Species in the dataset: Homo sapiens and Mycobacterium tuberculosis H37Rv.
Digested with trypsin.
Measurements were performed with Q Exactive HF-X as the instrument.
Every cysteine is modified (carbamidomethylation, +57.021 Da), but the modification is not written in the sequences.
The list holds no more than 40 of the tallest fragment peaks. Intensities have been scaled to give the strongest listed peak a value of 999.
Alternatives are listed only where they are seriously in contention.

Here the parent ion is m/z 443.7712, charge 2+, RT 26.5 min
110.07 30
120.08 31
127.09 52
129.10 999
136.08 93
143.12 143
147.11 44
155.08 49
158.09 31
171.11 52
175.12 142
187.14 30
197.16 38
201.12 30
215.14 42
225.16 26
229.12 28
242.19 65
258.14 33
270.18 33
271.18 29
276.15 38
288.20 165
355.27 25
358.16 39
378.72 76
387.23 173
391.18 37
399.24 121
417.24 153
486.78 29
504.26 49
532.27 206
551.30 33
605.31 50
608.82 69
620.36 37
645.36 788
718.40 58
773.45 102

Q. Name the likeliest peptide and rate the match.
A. KIIDEIR
Posterior probability: 98%

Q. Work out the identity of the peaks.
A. y1 +R 175.12, y2 +I 288.20, y3 +E 417.24, y4 +D 532.27, y5 +I 645.36, b2 +KI 242.19, b3 +I 355.27, y1-NH3 158.09, y2-NH3 271.18, y3-H2O 399.24, b2-NH3 225.16, int. ID-CO 201.12, int. ID 229.12, int. IDE 358.16

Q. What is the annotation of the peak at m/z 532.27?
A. m/z 532.27: y4, the last 4 residues (DEIR), charge 1+.

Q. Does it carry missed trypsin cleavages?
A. 1 missed: after K1.

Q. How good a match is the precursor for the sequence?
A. The m/z should be 443.7715 in theory, so the error is -0.6 ppm.

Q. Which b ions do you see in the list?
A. b2 and b3.